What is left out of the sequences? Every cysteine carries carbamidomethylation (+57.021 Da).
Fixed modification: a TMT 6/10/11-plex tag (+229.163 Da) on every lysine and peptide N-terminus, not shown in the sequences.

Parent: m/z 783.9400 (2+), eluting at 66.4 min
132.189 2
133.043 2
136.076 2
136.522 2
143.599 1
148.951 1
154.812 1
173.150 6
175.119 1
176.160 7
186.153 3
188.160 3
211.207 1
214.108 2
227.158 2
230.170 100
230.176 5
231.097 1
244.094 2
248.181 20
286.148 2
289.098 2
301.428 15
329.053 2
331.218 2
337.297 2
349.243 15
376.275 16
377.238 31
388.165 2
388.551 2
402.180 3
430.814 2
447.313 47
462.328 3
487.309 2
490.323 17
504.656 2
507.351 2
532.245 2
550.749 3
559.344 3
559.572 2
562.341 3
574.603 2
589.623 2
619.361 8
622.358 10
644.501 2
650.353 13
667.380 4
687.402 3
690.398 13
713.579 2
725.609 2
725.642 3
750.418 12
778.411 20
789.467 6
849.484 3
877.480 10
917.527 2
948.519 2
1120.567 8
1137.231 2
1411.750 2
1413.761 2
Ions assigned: 376.28: y1, 447.31: y2, 562.34: y3, 619.36: y4, 690.40: y5, 789.47: y6, 917.53: y7, 377.24: b1, 490.32: b2, 650.35: b3, 778.41: b4, 877.48: b5, 948.52: b6, 1120.57: b8, 349.24: a1, 462.33: a2, 622.36: a3, 750.42: a4, 849.48: a5, 244.09: internal AGD, 289.10: internal CQ, 388.17: internal CQV, 402.18: internal LCQ, 133.04: imm. C(cam), 230.17: cleaved tag
Proposed sequence: FLCQVAGDAK, confident
Elemental formula: C64[13C]8H117N15[15N]2O19S
Calculated mass: 1565.8641 Da
Error: +0.8 ppm
Explained intensity: 74%
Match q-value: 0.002
From protein: Neural cell adhesion molecule 1 (Ncam1, P13595)
Protein's organism: Mus musculus
Measured neutral mass: 1565.865 Da

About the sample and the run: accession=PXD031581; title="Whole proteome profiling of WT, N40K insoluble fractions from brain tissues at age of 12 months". The sample under study is from Mus musculus. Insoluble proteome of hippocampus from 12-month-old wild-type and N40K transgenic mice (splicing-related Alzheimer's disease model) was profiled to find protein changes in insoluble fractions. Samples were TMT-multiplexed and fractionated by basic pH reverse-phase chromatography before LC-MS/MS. Sample details: run type: fraction series; material: hippocampus; time: 12 months of age; extract: RIPA-insoluble fraction (8 M urea, 2% SDS); tmt mix: wild type and N40K transgenic; fraction: 25. Cleaved with trypsin. Instrument: Q Exactive HF; fragmentation: HCD.